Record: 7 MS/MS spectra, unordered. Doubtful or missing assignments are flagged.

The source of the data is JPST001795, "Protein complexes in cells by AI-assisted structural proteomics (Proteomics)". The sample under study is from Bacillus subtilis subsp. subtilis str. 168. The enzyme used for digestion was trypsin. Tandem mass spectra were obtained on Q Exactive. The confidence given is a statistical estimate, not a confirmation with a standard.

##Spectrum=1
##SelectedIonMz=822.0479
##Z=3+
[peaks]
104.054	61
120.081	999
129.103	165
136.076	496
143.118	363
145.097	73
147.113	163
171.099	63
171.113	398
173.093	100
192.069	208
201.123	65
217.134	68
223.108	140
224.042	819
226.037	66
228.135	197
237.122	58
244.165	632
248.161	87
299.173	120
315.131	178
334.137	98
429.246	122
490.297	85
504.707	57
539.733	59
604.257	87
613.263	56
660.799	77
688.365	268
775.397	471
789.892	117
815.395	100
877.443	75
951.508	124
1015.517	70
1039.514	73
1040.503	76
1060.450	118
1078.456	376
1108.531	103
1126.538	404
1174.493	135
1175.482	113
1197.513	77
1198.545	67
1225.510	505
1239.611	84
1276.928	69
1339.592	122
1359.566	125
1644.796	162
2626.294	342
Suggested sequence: TADTTRDDMAFLSYTSGTTGQPK
Confidence in the match: fairly high, 90%
Also possible: n/a
Explained intensity: 54%
Measured neutral mass: 2463.122 Da
Residues whose order the peaks leave open: T1-A2, D3-A10, Y14-T15, G17-T19, G20-Q21
Peak assignments: 104.054 imm(M), 120.081 imm(F), 129.103 y1-H2O, 136.076 imm(Y), 145.097 a2, 147.113 y1, 173.093 b2, 201.123 internal LS, 244.165 y2, 429.246 y4, 539.733 b10²⁺, 604.257 b11-H2O²⁺, 613.263 b11²⁺, 660.799 b12-H2O²⁺, 688.365 y7, 775.397 y8, 1039.514 y10, 1060.450 b10-H2O, 1078.456 b10, 1108.531 y11-H2O, 1126.538 y11, 1225.510 b11, 1239.611 y12

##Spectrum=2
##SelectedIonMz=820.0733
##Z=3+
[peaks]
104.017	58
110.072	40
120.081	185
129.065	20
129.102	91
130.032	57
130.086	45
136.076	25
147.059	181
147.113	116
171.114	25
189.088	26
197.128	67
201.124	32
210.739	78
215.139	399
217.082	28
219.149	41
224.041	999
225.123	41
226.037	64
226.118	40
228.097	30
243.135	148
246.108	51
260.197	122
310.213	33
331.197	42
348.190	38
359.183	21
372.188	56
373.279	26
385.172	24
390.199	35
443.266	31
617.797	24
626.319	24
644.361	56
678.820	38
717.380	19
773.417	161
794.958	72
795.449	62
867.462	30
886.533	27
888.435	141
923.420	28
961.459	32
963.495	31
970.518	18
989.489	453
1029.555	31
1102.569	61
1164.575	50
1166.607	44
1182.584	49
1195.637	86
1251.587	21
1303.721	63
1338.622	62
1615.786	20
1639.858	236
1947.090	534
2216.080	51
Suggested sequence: EIFVQHLNSNC[+71.0371]LTDGNNDILK
Confidence in the match: fairly high, 90%
Also possible: n/a
Measured neutral mass: 2457.198 Da
Peak assignments: 110.072 imm(H), 120.081 imm(F), 129.102 y1-H2O, 130.086 y1-NH3, 147.113 y1, 189.088 internal TD-CO, 215.139 a2, 217.082 internal TD, 225.123 b2-H2O, 243.135 b2, 260.197 y2, 372.188 b3-H2O, 373.279 y3, 390.199 b3, 678.820 b11²⁺, 773.417 y7, 867.462 b7, 888.435 y8, 963.495 b8-H2O, 989.489 y9, 1102.569 y10, 1164.575 b10-H2O, 1182.584 b10, 1338.622 b11-H2O, 2216.080 y19

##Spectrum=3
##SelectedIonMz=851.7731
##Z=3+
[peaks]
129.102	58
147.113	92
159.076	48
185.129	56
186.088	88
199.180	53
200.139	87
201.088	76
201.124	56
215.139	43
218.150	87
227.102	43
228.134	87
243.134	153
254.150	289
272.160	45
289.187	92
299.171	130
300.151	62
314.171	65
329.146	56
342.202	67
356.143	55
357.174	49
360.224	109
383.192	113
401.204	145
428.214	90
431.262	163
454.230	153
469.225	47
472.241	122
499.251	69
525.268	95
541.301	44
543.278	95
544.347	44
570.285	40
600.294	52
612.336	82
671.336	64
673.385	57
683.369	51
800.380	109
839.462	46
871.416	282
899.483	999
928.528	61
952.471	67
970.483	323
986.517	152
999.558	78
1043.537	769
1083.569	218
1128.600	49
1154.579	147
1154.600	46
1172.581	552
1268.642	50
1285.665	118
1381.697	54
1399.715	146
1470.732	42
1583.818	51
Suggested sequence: ASLEAAGAEAVLANLEGSPEEIAAAAK
Confidence in the match: high, 99%
Also possible: n/a
Explained intensity: 91%
Measured neutral mass: 2552.297 Da
Residues whose order the peaks leave open: A1-S2, P19-E20
Peak assignments: 129.102 y1-H2O, 147.113 y1, 159.076 b2, 185.129 internal LA, 186.088 internal AN, 200.139 y2-H2O, 201.088 internal EA, 201.124 y2-NH3, 215.139 internal LE-CO, 218.150 y2, 227.102 internal PE, 228.134 internal NL, 243.134 internal LE, 254.150 b3-H2O, 272.160 b3, 289.187 y3, 299.171 internal LAN, 314.171 internal LEA, 329.146 internal EAAG, 356.143 internal PEE, 357.174 internal NLE, 360.224 y4, 383.192 b4-H2O, 401.204 b4, 428.214 internal ANLE, 431.262 y5, 454.230 b5-H2O, 472.241 b5, 525.268 b6-H2O, 543.278 b6, 544.347 y6, 600.294 b7, 671.336 b8, 673.385 y7, 800.380 b9, 871.416 b10, 899.483 y9, 952.471 b11-H2O, 970.483 b11, 986.517 y10, 1043.537 y11, 1083.569 b12, 1154.579 y12-H2O, 1154.600 b13, 1172.581 y12, 1268.642 b14, 1285.665 y13, 1381.697 y14-H2O, 1399.715 y14, 1470.732 y15, 1583.818 y16

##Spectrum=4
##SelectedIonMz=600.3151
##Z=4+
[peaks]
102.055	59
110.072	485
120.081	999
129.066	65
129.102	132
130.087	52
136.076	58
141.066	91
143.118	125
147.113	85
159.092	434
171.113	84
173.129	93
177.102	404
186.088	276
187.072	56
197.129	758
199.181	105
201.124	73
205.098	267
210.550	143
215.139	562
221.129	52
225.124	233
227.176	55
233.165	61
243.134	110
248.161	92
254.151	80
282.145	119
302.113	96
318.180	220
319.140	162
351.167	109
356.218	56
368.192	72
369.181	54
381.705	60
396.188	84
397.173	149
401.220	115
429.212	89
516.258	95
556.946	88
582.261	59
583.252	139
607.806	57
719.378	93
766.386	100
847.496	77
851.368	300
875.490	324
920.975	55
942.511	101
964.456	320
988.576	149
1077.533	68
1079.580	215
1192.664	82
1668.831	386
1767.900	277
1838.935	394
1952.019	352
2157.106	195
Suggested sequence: ELGFLAVHGFLHLLGYDHMTK
Confidence in the match: high, 99%
Also possible: n/a
Explained intensity: 63%
Measured neutral mass: 2397.231 Da
Residues whose order the peaks leave open: E1-L2, G3-F4, G9-L11, G15-D17, H18-M19
Peak assignments: 102.055 a1, 110.072 imm(H), 120.081 imm(F), 129.102 y1-H2O, 130.087 y1-NH3, 136.076 imm(Y), 143.118 internal LG-CO, 147.113 y1, 171.113 internal LG, 177.102 internal GF-CO, 199.181 internal LL-CO, 205.098 internal GF, 215.139 a2, 225.124 b2-H2O, 227.176 internal LL, 243.134 b2, 248.161 y2, 282.145 b3-H2O, 318.180 internal LGF, 429.212 b4-H2O, 516.258 y4, 556.946 y14³⁺, 607.806 y10²⁺, 719.378 y19³⁺, 766.386 y13²⁺, 851.368 y7, 875.490 b16-H2O²⁺, 964.456 y8, 1077.533 y9, 1668.831 y14, 1767.900 y15, 1838.935 y16, 1952.019 y17

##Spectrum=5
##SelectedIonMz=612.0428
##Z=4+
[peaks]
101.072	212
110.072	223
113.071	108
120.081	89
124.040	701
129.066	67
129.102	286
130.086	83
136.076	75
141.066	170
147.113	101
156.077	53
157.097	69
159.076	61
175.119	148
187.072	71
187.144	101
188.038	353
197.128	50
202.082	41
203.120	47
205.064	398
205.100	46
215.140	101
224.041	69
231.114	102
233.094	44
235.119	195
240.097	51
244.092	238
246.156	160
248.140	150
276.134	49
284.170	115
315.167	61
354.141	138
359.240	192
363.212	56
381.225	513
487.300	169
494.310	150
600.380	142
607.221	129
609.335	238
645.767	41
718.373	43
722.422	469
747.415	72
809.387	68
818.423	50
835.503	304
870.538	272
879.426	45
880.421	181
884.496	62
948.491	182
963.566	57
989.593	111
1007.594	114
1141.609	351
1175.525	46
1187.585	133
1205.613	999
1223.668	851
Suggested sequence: GM(ox)MTTVHSYTNDQQILDLPHK
Confidence in the match: fairly high, 90%
Also possible: n/a
Explained intensity: 31%
Measured neutral mass: 2444.142 Da
Residues whose order the peaks leave open: G1-M2, M3-Q13
Peak assignments: 101.072 imm(Q), 110.072 imm(H), 129.102 y1-H2O, 130.086 y1-NH3, 136.076 imm(Y), 141.066 b2-CH4SO, 147.113 y1, 205.064 b2, 284.170 y2, 363.212 y3-H2O, 381.225 y3, 494.310 y4, 609.335 y5, 722.422 y6, 835.503 y7, 963.566 y8

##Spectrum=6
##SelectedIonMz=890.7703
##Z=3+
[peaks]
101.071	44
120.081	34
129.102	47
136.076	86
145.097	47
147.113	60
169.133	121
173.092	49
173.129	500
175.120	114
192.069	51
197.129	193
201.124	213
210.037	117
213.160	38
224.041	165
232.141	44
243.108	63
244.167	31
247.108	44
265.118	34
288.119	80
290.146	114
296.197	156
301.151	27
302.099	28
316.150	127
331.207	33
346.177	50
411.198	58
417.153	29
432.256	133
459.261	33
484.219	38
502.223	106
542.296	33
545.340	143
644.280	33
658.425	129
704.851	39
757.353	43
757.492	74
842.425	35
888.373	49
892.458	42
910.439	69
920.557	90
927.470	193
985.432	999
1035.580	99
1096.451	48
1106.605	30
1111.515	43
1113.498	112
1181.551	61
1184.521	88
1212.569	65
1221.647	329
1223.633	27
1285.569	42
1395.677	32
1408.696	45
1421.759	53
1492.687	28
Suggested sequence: NQC[+71.0371]VQLGIPVVYTAQPGSQNPDDR
Confidence in the match: fairly high, 90%
Also possible: n/a
Measured neutral mass: 2669.289 Da
Peak assignments: 101.071 imm(Q), 136.076 imm(Y), 175.120 y1, 243.108 b2, 290.146 y2, 296.197 internal PVV, 301.151 internal TAQ, 417.153 b3, 459.261 internal PVVY, 484.219 y4-H2O, 502.223 y4, 644.280 b5, 757.353 b6, 888.373 y8, 910.439 b8-NH3, 927.470 b8, 985.432 y9, 1096.451 y10-NH3, 1113.498 y10, 1184.521 y11, 1285.569 y12

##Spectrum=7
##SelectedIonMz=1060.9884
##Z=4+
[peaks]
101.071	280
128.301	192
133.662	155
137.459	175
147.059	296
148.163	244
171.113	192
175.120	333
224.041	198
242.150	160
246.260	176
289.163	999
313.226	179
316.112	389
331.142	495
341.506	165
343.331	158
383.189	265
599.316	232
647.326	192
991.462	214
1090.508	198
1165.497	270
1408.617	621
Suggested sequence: MAQISEQMVDEKVEC[+71.0371]VEETGAEVLIGADC[+71.0371]GC[+71.0371]LMNIGGR
Confidence in the match: low, 60%
Also possible: none of these [low, 40%]
Measured neutral mass: 4239.924 Da
Peak assignments: 101.071 imm(Q), 171.113 internal IG, 175.120 y1, 242.150 internal QI, 289.163 y3, 331.142 b3, 647.326 y6, 991.462 y9, 1408.617 y13